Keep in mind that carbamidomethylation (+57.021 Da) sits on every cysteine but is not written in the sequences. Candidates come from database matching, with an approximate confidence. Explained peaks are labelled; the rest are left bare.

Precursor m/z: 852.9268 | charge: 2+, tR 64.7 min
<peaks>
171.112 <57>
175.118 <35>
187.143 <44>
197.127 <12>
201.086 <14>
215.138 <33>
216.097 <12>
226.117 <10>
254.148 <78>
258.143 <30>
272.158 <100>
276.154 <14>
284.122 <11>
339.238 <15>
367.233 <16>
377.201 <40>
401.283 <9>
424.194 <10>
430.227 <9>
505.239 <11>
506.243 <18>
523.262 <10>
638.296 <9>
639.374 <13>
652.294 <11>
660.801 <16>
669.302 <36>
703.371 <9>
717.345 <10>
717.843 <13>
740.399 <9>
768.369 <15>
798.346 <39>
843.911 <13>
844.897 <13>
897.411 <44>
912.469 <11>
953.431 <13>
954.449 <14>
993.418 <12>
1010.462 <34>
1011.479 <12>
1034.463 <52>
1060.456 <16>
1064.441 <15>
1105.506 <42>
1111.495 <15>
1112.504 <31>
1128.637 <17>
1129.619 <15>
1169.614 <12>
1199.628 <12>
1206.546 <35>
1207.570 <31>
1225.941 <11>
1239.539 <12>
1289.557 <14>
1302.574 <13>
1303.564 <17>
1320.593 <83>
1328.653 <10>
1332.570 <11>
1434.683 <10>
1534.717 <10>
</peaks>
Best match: not identified

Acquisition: Peptides were produced with trypsin as the protease. The instrument in this experiment was Q Exactive; ions were fragmented by HCD.